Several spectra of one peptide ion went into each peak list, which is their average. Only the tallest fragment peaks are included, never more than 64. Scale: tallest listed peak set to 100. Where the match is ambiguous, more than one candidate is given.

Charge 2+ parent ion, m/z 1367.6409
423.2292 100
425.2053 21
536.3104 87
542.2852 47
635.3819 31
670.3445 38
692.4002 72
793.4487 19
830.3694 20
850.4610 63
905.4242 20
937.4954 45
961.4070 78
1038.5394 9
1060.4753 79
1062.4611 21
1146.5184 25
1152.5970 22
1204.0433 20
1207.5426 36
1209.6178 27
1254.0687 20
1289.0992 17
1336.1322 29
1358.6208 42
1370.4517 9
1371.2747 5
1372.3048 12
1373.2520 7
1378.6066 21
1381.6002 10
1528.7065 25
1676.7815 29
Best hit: GTAVNVQC[Carbamidomethyl]MVFGNM[Oxidation]GNTSGTGVLFTR, very strong, 99%
Chemical formula: C114H184N34O38S3 | Monoisotopic mass: 2733.2673 Da | Share of listed intensity explained: 80% | Bond coverage: 18 of 25
Ion assignments: {"423.2292": "y3", "536.3104": "y4", "635.3819": "y5", "692.4002": "y6", "793.4487": "y7", "850.4610": "y8", "937.4954": "y9", "1038.5394": "y10", "1152.5970": "y11", "1209.6178": "y12", "1146.5184": "y21 2+", "542.2852": "b6", "670.3445": "b7", "830.3694": "b8", "961.4070": "b9", "1060.4753": "b10", "1207.5426": "b11", "1378.6066": "b13", "425.2053": "b5-H2O", "1358.6208": "p-H2O 2+"}

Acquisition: The sample was obtained from Zea mays. Fragmentation technique: CID.